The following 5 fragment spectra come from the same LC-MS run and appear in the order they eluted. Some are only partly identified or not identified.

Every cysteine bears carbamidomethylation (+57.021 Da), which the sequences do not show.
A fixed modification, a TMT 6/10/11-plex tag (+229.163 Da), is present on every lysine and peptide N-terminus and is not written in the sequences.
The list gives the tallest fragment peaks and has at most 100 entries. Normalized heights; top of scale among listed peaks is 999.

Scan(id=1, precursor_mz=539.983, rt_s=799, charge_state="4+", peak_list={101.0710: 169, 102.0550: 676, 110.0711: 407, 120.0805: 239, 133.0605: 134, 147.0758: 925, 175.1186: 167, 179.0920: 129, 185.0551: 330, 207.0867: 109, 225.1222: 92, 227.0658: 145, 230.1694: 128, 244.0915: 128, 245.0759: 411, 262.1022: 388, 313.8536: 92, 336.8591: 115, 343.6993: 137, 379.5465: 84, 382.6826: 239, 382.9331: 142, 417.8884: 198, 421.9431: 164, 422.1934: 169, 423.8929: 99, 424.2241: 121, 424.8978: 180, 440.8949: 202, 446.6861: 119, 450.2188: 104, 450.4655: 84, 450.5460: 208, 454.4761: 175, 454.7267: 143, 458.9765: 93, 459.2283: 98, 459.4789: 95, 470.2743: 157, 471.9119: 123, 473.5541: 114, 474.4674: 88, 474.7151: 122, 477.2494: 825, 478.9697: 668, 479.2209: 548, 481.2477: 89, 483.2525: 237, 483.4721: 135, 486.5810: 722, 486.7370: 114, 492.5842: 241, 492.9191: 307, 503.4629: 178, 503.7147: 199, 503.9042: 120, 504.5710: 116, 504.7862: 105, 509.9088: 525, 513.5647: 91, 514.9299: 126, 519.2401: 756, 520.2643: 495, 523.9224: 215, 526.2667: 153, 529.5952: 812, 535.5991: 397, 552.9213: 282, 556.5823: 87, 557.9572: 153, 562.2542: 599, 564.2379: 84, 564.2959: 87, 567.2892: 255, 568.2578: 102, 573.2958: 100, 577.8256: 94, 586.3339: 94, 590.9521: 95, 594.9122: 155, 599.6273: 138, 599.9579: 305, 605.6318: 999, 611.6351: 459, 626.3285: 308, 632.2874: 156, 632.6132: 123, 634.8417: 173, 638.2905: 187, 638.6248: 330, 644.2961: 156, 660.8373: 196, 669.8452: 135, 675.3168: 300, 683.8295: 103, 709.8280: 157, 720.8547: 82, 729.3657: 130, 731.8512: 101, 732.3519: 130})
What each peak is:
147.0758 → y1 +Q
262.1022 → y2 +D
343.6993 → b3++ +HYR
470.2743 → b5++ +PR
313.8536 → b5+++
675.3168 → b8++ +S(ph)QD
450.5460 → b8+++
594.9122 → b11+++ +S(ph)HE
632.6132 → b12+++ +L
244.0915 → y2-H2O
245.0759 → y2-NH3
504.7862 → b6-H3PO4++
626.3285 → b8-H3PO4++
709.8280 → b9-H3PO4++
101.0710 → imm(Q)
102.0550 → imm(E)
110.0711 → imm(H)
230.1694 → intact tag
Best match: HYRPRS(ph)QDS(ph)HELDQ, probability 99%

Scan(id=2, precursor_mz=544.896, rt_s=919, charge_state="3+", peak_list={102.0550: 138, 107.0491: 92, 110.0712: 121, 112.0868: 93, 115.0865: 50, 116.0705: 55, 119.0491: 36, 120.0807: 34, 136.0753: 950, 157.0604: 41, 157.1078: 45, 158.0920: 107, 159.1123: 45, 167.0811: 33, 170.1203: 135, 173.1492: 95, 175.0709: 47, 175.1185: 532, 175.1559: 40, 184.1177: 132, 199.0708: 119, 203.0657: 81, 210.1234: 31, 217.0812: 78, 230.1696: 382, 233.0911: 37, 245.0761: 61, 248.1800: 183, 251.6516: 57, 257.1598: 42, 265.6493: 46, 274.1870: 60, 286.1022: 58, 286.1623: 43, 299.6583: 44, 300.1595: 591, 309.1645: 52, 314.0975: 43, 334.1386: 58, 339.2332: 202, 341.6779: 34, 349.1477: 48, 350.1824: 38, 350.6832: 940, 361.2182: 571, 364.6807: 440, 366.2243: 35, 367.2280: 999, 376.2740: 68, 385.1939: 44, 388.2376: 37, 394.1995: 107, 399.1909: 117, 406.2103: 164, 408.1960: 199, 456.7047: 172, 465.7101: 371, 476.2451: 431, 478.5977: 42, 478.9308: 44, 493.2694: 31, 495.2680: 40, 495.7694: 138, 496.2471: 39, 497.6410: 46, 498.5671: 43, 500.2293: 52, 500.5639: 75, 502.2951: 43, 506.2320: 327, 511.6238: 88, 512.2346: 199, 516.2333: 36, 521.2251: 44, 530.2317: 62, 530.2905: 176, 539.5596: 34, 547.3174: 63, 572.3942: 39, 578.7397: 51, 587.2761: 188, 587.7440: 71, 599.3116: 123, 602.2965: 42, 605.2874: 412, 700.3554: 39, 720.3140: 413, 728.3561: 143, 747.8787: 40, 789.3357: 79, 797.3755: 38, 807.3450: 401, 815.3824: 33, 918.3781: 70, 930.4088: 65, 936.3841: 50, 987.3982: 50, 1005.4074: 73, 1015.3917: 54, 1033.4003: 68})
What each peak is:
175.1185 → y1 +R
274.1870 → y2 +V
361.2182 → y3 +S
476.2451 → y4 +D
605.2874 → y5 +E
720.3140 → y6 +D
807.3450 → y7 +S
936.3841 → y8 +E
367.2280 → b1 +H
184.1177 → b1++
530.2905 → b2 +Y
265.6493 → b2++
349.1477 → b3++ +S(ph)
157.1078 → y1-H2O
158.0920 → y1-NH3
257.1598 → y2-NH3
587.2761 → y5-H2O
789.3357 → y7-H2O
918.3781 → y8-H2O
1005.4074 → y9-H3PO4
599.3116 → b3-H3PO4
300.1595 → b3-H3PO4++
728.3561 → b4-H3PO4
364.6807 → b4-H3PO4++
815.3824 → b5-H3PO4
408.1960 → b5-H3PO4++
930.4088 → b6-H3PO4
465.7101 → b6-H3PO4++
530.2317 → b7-H3PO4++
587.7440 → b8-H3PO4++
339.2332 → a1
502.2951 → a2
512.2346 → precursor-H3PO4+++
175.0709 → int(SD-CO)
199.0708 → int(ES-H2O)
203.0657 → int(SD)
217.0812 → int(ES)
245.0761 → int(DE)
102.0550 → imm(E)
110.0712 → imm(H)
112.0868 → imm(R-NH3)
136.0753 → imm(Y)
230.1696 → intact tag
Best match: HYS(ph)ESDEDSVR, probability 99%

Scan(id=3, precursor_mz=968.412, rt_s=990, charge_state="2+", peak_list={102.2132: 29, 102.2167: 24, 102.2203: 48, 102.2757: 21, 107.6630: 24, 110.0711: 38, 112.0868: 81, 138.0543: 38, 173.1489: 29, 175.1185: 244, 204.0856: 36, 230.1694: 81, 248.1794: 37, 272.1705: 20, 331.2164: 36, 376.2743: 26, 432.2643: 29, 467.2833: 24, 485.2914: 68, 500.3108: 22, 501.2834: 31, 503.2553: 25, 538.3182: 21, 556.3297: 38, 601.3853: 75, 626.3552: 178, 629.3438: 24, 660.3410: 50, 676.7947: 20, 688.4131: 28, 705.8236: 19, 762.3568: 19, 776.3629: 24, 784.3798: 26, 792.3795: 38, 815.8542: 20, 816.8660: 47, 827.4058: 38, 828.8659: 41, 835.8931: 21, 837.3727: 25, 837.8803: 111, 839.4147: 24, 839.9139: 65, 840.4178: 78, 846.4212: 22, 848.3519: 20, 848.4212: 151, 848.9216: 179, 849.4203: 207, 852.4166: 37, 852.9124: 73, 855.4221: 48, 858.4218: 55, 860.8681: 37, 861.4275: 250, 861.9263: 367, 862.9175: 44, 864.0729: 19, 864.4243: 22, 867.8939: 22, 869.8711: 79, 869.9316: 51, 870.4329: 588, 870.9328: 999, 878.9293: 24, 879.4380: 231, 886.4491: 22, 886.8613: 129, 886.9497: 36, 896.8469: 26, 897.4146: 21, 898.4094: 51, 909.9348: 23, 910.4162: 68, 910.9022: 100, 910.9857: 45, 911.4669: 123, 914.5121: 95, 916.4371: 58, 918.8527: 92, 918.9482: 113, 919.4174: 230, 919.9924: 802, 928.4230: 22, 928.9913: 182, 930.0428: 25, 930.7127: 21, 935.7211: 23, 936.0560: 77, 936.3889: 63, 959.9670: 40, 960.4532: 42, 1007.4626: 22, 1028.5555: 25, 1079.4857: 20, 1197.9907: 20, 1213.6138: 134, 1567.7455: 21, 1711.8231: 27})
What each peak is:
175.1185 → y1 +R
485.2914 → y4 +PGR
556.3297 → y5 +A
331.2164 → b1 +T
432.2643 → b2 +T
467.2833 → y4-H2O
501.2834 → b3-H3PO4
629.3438 → b4-H3PO4
919.4174 → precursor-H3PO4++
110.0711 → imm(H)
112.0868 → imm(R-NH3)
230.1694 → intact tag
Best match: TTS(ph)QSS(ph)MHMAPGRR, probability 35%; TTS(ph)QS(ph)SMHMAPGRR, probability 30%; TTSQS(ph)S(ph)MHMAPGRR, probability 15%; another sequence or form, probability 20%

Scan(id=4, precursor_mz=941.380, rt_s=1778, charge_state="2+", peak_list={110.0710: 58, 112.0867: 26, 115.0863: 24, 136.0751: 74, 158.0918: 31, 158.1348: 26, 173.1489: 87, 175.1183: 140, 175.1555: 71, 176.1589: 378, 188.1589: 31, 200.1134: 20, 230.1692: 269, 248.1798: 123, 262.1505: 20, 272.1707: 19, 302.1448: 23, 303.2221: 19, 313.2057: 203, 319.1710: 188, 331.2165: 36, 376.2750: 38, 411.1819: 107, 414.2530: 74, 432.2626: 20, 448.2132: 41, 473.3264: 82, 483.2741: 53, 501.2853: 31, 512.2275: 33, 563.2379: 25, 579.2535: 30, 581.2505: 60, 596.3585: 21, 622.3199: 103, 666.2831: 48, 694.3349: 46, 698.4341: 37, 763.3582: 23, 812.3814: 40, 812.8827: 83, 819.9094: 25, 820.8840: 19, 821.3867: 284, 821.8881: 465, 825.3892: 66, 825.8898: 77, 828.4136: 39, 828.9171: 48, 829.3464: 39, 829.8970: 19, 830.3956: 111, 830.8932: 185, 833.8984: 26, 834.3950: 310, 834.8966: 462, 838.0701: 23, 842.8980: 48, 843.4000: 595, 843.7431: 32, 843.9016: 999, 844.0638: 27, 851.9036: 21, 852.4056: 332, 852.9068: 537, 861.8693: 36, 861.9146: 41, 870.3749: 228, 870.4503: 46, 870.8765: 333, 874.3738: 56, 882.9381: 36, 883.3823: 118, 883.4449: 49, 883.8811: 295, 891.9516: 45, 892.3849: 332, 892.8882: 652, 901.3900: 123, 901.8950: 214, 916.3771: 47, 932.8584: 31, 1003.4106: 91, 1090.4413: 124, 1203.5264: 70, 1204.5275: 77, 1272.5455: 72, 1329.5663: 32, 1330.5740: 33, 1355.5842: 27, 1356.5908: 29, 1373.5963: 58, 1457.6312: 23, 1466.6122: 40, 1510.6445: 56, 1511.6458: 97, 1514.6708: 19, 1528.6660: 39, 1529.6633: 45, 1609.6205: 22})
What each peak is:
175.1183 → y1 +R
262.1505 → y2 +S
319.1710 → y3 +G
448.2132 → y4 +E
579.2535 → y5 +M
666.2831 → y6 +S
829.3464 → y7 +Y
916.3771 → y8 +S
1003.4106 → y9 +S
1090.4413 → y10 +S
1203.5264 → y11 +L
411.1819 → b1 +T(ph)
512.2275 → b2 +T
158.0918 → y1-NH3
302.1448 → y3-NH3
1272.5455 → y12-H3PO4
1373.5963 → y13-H3PO4
414.2530 → b2-H3PO4
581.2505 → b3-H3PO4
694.3349 → b4-H3PO4
892.3849 → precursor-H3PO4++
932.8584 → precursor-NH3++
112.0867 → imm(R-NH3)
136.0751 → imm(Y)
230.1692 → intact tag
892.8882 → precursor-H3PO4++ isotope
1204.5275 → y11 isotope
Best match: T(ph)TS(ph)LSSSYSMEGSR, probability 95%

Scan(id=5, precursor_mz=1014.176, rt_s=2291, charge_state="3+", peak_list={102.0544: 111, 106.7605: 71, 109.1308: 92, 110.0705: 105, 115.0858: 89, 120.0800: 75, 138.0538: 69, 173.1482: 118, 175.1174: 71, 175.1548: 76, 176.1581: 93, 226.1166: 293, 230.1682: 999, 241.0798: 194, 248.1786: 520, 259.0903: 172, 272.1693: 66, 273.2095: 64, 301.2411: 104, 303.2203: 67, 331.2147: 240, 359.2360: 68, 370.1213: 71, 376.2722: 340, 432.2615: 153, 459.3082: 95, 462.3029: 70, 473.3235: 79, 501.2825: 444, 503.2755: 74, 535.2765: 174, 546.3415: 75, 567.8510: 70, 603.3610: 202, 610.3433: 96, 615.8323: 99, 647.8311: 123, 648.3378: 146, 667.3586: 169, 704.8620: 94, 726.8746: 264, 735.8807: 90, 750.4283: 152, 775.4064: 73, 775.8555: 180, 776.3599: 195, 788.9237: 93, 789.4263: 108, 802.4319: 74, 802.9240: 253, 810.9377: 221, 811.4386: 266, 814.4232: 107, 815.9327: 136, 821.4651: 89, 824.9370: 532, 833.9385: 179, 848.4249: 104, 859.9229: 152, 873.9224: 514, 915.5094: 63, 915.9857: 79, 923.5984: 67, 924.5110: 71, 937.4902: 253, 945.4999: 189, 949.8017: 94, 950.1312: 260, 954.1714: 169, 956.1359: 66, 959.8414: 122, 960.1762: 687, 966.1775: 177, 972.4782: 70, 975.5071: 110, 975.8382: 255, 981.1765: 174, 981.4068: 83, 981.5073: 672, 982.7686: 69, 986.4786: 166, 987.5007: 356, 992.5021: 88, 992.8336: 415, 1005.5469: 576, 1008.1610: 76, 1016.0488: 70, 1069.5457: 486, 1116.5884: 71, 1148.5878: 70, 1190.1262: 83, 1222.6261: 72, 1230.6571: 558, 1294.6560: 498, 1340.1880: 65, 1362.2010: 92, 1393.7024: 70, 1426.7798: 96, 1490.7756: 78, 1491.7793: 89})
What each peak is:
376.2722 → y1 +K
610.3433 → y3 +SM(ox)
667.3586 → y4 +G
814.4232 → y5 +F
1069.5457 → y8 +PSA
535.2765 → y8++
1294.6560 → y10 +PQ
647.8311 → y10++
1490.7756 → y12 +PV
924.5110 → y13++ +K
331.2147 → b1 +T
432.2615 → b2 +T
775.8555 → b9++
873.9224 → b11++ +PV
986.4786 → b13++ +PQ
459.3082 → y2-CH4SO
546.3415 → y3-CH4SO
603.3610 → y4-CH4SO
750.4283 → y5-CH4SO
821.4651 → y6-CH4SO
1005.5469 → y8-CH4SO
503.2755 → y8-CH4SO++
1230.6571 → y10-CH4SO
615.8323 → y10-CH4SO++
1426.7798 → y12-CH4SO
915.5094 → y13-H2O++
501.2825 → b3-H3PO4
848.4249 → b6-H3PO4
726.8746 → b9-H3PO4++
775.4064 → b10-H3PO4++
824.9370 → b11-H3PO4++
937.4902 → b13-H3PO4++
303.2203 → a1
981.5073 → precursor-H3PO4+++
992.8336 → precursor-CH4SO+++
1008.1610 → precursor-H2O+++
102.0544 → imm(E)
120.0800 → imm(F)
230.1682 → intact tag
648.3378 → y10++ isotope
776.3599 → b9++ isotope
1491.7793 → y12 isotope
Best match: TTS(ph)FAESCKPVPQPSAFGSM(ox)K, probability 90%; TTSFAES(ph)CKPVPQPSAFGSM(ox)K, probability 5%

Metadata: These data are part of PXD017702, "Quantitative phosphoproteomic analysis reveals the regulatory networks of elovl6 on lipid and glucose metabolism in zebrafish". Sample from Danio rerio. Recorded for this sample: material: liver; extract: IMAC phosphopeptide enrichment; tmt mix: wild type and elovl6 knockout livers. Proteolytic enzyme: trypsin. These are HCD spectra acquired on Q Exactive Plus.